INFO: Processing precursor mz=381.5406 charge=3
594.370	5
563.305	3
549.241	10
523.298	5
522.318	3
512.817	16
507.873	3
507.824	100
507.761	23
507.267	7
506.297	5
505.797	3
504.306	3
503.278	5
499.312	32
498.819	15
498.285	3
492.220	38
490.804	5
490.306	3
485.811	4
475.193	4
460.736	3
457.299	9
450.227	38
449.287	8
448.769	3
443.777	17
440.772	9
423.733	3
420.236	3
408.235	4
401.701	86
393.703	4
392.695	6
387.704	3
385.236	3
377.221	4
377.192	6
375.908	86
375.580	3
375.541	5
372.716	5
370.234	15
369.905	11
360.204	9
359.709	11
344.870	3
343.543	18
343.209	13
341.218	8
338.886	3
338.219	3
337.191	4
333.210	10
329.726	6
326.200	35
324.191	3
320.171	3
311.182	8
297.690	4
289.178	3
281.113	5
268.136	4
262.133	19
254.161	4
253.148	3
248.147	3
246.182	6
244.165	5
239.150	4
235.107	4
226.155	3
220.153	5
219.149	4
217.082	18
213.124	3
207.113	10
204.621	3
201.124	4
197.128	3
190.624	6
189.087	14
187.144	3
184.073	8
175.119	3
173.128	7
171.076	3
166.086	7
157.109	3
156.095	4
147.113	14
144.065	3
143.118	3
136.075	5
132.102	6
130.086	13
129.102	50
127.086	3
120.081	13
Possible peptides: {"RYGDGPRPPK": "99%"}
Calculated monoisotopic mass: 1141.5992 Da
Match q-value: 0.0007
Protein match: ATP-dependent RNA helicase A (DHX9, Q08211)
Protein positions: 1154-1163
Protein's organism: Homo sapiens
Observed mass: 1141.600 Da
Fragment matches:
* 147.113 = y1
* 244.165 = y2
* 341.218 = y3
* 594.370 = y5
* 297.690 = y5^2
* 326.200 = y6^2
* 320.171 = b2
* 377.192 = b3
* 492.220 = b4
* 549.241 = b5
* 401.701 = b7^2
* 450.227 = b8^2
* 129.102 = y1-18
* 130.086 = y1-17
* 226.155 = y2-18
* 324.191 = y3-17
* 289.178 = y5-17^2
* 475.193 = b4-17
* 392.695 = b7-18^2
* 311.182 = GPR internal
* 408.235 = GPRP internal
* 136.075 = immonium Y

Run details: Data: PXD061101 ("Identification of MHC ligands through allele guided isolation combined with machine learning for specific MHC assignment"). The sample is from Homo sapiens. Conditions of this sample: strain: LP-1; material: cell line MHC class I immunopeptides; extract: 50% acetonitrile C18 elution. No protease was used to prepare these peptides. Which instrument and fragmentation? Q Exactive and HCD.